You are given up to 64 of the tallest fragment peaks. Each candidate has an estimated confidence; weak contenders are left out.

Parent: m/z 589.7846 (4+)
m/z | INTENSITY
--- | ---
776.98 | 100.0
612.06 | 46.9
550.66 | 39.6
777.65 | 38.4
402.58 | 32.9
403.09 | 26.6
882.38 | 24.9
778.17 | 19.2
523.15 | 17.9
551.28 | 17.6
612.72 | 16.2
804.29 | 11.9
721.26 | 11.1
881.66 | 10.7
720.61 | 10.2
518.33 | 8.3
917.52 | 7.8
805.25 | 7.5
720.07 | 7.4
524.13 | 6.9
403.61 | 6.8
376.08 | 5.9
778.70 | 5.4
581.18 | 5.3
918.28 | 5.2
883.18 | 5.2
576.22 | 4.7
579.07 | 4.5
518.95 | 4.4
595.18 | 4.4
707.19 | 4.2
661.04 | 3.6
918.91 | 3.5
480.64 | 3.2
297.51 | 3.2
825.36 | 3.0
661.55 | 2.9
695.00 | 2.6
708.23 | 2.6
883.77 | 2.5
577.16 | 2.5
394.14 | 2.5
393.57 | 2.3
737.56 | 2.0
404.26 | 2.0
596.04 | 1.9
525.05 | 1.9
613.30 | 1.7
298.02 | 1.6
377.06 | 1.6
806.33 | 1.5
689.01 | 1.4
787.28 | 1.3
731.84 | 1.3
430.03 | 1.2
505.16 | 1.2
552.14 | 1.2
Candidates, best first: {"WGGQEYSVTTLSEDDTVLDLK": "50%", "other": "50%"}
Precursor neutral mass: 2355.109 Da
Fragment matches:
mz,ion
612.06,b11(2+)
777.65,b14(2+)
402.58,y7(2+)
721.26,b6
720.07,b13(2+)

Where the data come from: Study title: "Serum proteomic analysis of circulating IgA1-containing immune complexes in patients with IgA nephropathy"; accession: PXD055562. Sample source (organism): Homo sapiens. Proteolysis was carried out with trypsin. Instrument for these spectra: LTQ Orbitrap Velos. Low-resolution MS/MS; allow 0.5 m/z on fragment masses.